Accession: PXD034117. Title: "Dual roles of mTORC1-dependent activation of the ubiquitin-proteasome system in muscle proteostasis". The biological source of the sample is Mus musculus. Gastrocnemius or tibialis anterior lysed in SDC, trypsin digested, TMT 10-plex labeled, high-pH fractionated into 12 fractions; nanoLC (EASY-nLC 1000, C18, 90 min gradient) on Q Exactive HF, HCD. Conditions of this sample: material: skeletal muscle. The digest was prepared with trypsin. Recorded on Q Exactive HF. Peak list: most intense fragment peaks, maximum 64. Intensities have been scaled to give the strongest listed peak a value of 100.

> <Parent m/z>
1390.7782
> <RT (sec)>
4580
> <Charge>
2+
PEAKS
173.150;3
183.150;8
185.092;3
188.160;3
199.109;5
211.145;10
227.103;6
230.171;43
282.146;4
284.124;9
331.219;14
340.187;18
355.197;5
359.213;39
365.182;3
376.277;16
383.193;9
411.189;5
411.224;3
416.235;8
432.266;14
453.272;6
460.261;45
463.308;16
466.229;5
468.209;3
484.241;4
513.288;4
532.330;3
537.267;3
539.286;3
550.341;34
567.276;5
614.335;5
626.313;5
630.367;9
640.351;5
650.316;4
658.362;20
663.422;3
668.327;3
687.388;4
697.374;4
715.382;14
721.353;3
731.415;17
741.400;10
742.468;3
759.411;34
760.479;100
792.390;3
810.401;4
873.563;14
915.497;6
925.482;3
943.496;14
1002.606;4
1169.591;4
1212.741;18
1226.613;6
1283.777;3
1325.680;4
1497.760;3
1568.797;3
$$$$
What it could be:
* [TMT6plex]-ETPTTPSPEGVTAAPLEIPISSK[TMT6plex]: near certain, 99%
Theoretical neutral mass: 2779.5261 Da
Precursor mass error: +5.7 ppm
Bond coverage: 17 of 22
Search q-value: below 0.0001
Stretches of unproven order: P3-T4, P6-S7, P8-E9, T12-A13, P15-L16
Fragment annotation: PL-CO internal at 183.15, PS internal at 185.09, TP internal at 199.11, PL internal at 211.15, PE internal at 227.10, whole tag at 230.17, PSP internal at 282.15, PEG internal at 284.12, a1 at 331.22, PLE internal at 340.19, b1 at 359.21, y1 at 376.28, TPSP internal at 383.19, PSPE internal at 411.19, APLE internal at 411.22, a2 at 432.27, PLEI internal at 453.27, b2 at 460.26, y2 at 463.31, PSPEG internal at 468.21, PTTPS internal at 484.24, y3-H2O at 532.33, y3 at 550.34, PSPEGV internal at 567.28, a4 at 630.37, b4-H2O at 640.35, b4 at 658.36, y4 at 663.42, a5 at 731.42, b5-H2O at 741.40, y5-H2O at 742.47, b5 at 759.41, y5 at 760.48, y6 at 873.56, a7 at 915.50, b7-H2O at 925.48, b7 at 943.50, y7 at 1002.61, b9 at 1169.59, y9 at 1212.74, b10 at 1226.61, y10 at 1283.78, b11 at 1325.68, b13 at 1497.76, b14 at 1568.80